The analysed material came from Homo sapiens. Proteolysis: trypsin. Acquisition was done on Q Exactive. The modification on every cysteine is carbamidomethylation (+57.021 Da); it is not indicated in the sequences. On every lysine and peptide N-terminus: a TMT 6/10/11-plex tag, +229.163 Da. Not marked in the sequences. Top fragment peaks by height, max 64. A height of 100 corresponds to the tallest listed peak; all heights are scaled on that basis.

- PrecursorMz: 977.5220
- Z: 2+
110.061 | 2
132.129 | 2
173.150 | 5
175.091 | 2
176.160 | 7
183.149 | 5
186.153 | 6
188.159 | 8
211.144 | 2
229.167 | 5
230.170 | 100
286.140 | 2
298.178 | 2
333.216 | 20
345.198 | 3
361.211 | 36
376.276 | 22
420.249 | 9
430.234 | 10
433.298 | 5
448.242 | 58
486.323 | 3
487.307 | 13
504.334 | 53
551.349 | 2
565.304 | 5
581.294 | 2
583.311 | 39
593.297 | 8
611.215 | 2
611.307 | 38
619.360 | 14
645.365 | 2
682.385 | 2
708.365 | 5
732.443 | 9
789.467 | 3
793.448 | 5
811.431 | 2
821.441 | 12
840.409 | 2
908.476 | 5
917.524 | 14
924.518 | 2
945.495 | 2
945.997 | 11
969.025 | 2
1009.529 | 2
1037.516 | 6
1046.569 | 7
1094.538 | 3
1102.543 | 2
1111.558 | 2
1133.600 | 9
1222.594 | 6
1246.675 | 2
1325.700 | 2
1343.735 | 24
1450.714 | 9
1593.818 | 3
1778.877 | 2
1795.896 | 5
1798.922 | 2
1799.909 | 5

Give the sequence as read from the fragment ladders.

Given a precursor m/z of 977.5220 and a charge of 2+, the neutral mass equals 1953.029 Da.

y ions: C-terminus first, starting mass water plus a proton (19.018):
y1 376.276: +357.258 = K(+229.16)
y2 504.334: +128.058 = Q
y3 619.360: +115.026 = D
y4 732.443: +113.083 = L/I
y6 917.524: +185.081 = tentatively A + N, or G + Q, order unknown
y7 1046.569: +129.045 = E
y8 1133.600: +87.031 = S
y9 1246.675: +113.075 = L/I
y10 1343.735: +97.060 = P
y12 1593.818: +250.083 = tentatively S + Y, order unknown
Spacing between the final y ion and MH+: 360.22 = M with the terminal +229.16

b series (read from the N-terminus; start 1.007, a proton):
b1 361.211: +360.204 = M with the terminal +229.16
b2 448.242: +87.031 = S
b3 611.307: +163.065 = Y
b5 821.441: +210.134 = tentatively L/I + P, order unknown
b6 908.476: +87.035 = S
b7 1037.516: +129.040 = E
b8 1094.538: +57.022 = G
b9 1222.594: +128.056 = Q
b11 1450.714: +228.120 = tentatively D + L/I, or E + V, order unknown
Spacing between the final b ion and MH+ minus water: 485.31 = tentatively K(+229.16) + Q, order unknown

The peptide comes out as MSYPLSEGQLDQK, calculated mass 1953.028 Da. The ladders do not distinguish L from I.

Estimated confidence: 99%
Peaks accounted for: 230.170: intact tag, 448.242: b(2), 504.334: y(2), 583.311: a(3), 611.307: b(3), 361.211: b(1), 1343.735: y(10), 376.276: y(1), 333.216: a(1), 917.524: y(6), 619.360: y(3), 487.307: y(2)-NH3, 821.441: b(5), 430.234: b(2)-H2O, 732.443: y(4), 1133.600: y(8), 420.249: a(2), 1450.714: b(11), 593.297: b(3)-H2O, 1046.569: y(7), 1222.594: b(9), 1037.516: b(7), 908.476: b(6), 793.448: a(5), 183.149: int. PL-CO, 1593.818: y(12), 486.323: y(2)-H2O, 1094.538: b(8), 298.178: int. PLS, 1246.675: y(9), 211.144: int. PL